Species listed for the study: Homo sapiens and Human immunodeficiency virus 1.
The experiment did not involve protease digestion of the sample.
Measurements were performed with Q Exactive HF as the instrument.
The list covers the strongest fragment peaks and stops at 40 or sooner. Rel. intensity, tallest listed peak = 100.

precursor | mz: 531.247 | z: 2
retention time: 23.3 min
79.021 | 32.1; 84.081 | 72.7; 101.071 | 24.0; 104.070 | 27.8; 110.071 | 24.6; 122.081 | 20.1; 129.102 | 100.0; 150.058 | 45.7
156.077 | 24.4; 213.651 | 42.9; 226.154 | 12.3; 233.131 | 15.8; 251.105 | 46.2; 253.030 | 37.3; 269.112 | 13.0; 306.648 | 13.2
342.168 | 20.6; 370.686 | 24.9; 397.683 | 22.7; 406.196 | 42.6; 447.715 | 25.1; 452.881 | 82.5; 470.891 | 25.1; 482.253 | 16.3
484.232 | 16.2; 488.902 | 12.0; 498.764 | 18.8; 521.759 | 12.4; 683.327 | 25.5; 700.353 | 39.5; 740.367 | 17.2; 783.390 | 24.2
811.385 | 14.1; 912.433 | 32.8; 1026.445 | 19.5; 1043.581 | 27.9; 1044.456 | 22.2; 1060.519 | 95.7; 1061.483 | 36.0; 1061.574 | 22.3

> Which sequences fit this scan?
KAM(ox)HQAQTM (confident)

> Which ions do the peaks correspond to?
mz,ion
84.081,immonium K-NH3
101.071,immonium Q
110.071,immonium H
150.058,y1
251.105,y2
306.648,b5^2
342.168,b6^2
397.683,b7-NH3^2
406.196,b7^2
447.715,b8-H2O^2
484.232,b4
683.327,b6
783.390,a7
811.385,b7
912.433,b8
1061.483,precursor

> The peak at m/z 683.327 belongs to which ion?
The ion b6 gives the peak at m/z 683.327; it corresponds to the first 6 residues (KAMHQA), charge 1+.